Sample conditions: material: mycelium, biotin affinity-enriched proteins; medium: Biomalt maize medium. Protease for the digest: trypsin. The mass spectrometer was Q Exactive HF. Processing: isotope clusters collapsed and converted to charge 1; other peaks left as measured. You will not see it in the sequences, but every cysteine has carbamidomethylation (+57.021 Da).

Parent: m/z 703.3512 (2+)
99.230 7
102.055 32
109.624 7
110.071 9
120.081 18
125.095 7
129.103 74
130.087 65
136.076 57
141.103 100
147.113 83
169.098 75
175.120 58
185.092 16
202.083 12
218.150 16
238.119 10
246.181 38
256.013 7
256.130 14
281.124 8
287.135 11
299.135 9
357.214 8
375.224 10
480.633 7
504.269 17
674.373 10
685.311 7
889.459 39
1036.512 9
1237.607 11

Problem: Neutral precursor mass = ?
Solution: With 1.00728 as the proton mass, (m/z − 1.00728) × 2 = 1404.688 Da.

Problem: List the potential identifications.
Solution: APSNFSQAVEEVK (prob. 99%)

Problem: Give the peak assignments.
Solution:
- 147.113: y1
- 246.181: y2
- 375.224: y3
- 504.269: y4
- 674.373: y6
- 889.459: y8
- 1237.607: y11
- 169.098: b2
- 256.130: b3
- 129.103: y1-H2O
- 130.087: y1-NH3
- 357.214: y3-H2O
- 238.119: b3-H2O
- 141.103: a2
- 185.092: internal PS
- 202.083: internal SN
- 281.124: internal PSN-H2O
- 287.135: internal SQA
- 299.135: internal PSN
- 102.055: imm(E)
- 120.081: imm(F)

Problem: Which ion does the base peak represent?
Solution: The peak at m/z 141.103 belongs to a2, i.e. the first 2 residues (AP), charge 1+, minus CO.

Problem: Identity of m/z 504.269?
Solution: What appears at m/z 504.269 is y4, namely the last 4 residues (EEVK), charge 1+.

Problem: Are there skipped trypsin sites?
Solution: No site was missed.

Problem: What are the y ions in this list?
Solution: y1, y2, y3, y4, y6, y8 and y11.